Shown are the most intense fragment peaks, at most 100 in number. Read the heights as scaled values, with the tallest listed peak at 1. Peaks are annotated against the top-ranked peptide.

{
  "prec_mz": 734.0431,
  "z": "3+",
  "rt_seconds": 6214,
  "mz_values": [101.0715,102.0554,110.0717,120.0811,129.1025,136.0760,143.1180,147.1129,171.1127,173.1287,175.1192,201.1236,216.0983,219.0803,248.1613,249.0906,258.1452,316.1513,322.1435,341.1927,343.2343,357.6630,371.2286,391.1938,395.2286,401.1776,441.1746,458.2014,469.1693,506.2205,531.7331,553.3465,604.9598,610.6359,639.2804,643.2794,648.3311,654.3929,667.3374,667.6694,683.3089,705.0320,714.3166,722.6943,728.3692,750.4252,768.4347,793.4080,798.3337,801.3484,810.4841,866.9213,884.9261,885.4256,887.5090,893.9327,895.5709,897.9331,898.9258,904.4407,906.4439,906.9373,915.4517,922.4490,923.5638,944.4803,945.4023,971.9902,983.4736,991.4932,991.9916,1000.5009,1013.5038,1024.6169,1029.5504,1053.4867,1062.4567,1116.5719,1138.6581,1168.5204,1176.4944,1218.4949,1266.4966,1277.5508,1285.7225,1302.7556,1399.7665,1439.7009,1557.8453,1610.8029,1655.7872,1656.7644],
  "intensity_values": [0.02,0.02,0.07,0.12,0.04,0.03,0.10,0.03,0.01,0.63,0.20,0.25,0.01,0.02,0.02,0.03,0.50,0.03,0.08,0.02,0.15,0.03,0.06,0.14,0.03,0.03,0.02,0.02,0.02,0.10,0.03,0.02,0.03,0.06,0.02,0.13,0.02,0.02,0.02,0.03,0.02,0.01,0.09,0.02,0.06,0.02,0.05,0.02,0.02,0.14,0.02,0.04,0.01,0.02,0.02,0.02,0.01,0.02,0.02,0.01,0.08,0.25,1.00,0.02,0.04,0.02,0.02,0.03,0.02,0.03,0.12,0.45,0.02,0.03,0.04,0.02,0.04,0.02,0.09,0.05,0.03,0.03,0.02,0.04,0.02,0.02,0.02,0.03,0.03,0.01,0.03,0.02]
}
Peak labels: 175.1192: y1; 391.1938: y3; 506.2205: y4; 643.2794: y5; 322.1435: y5 2+; 714.3166: y6; 357.6630: y6 2+; 801.3484: y7; 401.1776: y7 2+; 458.2014: y8 2+; 1062.4567: y9; 531.7331: y9 2+; 1176.4944: y10; 1277.5508: y11; 639.2804: y11 2+; 866.9213: y15 2+; 915.4517: y16 2+; 971.9902: y17 2+; 648.3311: y17 3+; 1000.5009: y18 2+; 667.3374: y18 3+; 705.0320: y19 3+; 201.1236: b2; 258.1452: b3; 371.2286: b4; 810.4841: b8; 923.5638: b9; 1024.6169: b10; 1138.6581: b11; 1285.7225: b12; 1399.7665: b13; 1557.8453: b15; 1013.5038: b19 2+; 906.4439: y16-H2O 2+; 906.9373: y16-NH3 2+; 991.4932: y18-H2O 2+; 991.9916: y18-NH3 2+; 173.1287: a2; 343.2343: a4; 895.5709: a9; 728.3692: precursor-NH3 3+; 143.1180: internal-LG-CO; 171.1127: internal-LG; 216.0983: internal-TN; 341.1927: internal-PSR; 469.1693: internal-HDTD; 553.3465: internal-PSRVI; 654.3929: internal-PSRVIT; 110.0717: immonium H; 120.0811: immonium F; 667.6694: y18 3+ iso1
Putative peptide: SLGIPSRVITNFNSAHDTDR - confident, 99%
Theoretical neutral mass: 2199.1032 Da
Error: +1.9 ppm
Protein match: Protein-glutamine gamma-glutamyltransferase E (TGM3, Q08188)
Protein's organism: Homo sapiens
Order not fixed by the main ion series: S6-V8, T18-D19

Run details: Sample from Homo sapiens. Recorded for this sample: material: stimulated saliva; extract: LysC and trypsin digest; method: nano-LC C18 reversed phase, Q Exactive HF, top12 DDA HCD. The digest was prepared with trypsin. The peptide ions were fragmented by HCD.